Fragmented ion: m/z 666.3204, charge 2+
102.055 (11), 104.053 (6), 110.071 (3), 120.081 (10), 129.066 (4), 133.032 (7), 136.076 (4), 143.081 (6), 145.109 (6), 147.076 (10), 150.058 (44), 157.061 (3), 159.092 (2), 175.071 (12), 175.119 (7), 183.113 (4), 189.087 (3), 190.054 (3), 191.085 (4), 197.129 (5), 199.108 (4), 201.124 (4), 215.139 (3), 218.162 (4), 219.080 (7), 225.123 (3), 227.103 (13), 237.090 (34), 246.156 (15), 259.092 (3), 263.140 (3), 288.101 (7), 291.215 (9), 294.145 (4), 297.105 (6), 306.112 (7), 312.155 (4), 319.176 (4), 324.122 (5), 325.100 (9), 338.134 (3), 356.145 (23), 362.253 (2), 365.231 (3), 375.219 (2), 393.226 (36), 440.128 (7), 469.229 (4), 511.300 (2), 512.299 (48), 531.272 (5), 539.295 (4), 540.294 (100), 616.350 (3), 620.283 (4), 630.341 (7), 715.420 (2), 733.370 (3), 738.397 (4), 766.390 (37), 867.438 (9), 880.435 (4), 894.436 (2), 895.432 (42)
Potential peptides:
1. [iTRAQ4plex]-TFFPEEISSM (99%)
Chemical formula: C58[13C]3H90N11[15N]O19S; Monoisotopic mass: 1330.6237 Da; Precursor mass error: +1.9 ppm; Intensity explained: 78%; Bond coverage: 8 of 9; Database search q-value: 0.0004; Neutral mass: 1330.626 Da; Specificity: one end was not made by the enzyme; Order not shown by the fragments: P4-E5
Peak annotations: 150.058 [y1 +M], 237.090 [y2 +S], 324.122 [y3 +S], 246.156 [b1 +[iTRAQ4plex]-T], 393.226 [b2 +F], 540.294 [b3 +F], 766.390 [b5 +PE], 895.432 [b6 +E], 219.080 [y2-H2O], 306.112 [y3-H2O], 375.219 [b2-H2O], 218.162 [a1], 365.231 [a2], 512.299 [a3], 738.397 [a5], 867.438 [a6], 147.076 [int SS-CO], 157.061 [int SS-H2O], 175.071 [int SS], 183.113 [int IS-H2O], 199.108 [int PE-CO], 201.124 [int IS], 227.103 [int PE], 259.092 [int EE], 338.134 [int PEE-H2O], 356.145 [int PEE], 469.229 [int PEEI], 102.055 [immonium E], 104.053 [immonium M], 120.081 [immonium F], 145.109 [intact tag]

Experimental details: Species: Mus musculus. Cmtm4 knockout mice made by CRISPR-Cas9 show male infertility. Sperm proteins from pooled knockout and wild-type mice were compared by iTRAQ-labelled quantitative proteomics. Conditions of this sample: material: sperm; itraq mix: Cmtm4 knockout and wild type. Digestion of the proteins employed trypsin. The mass spectrometer was Q Exactive.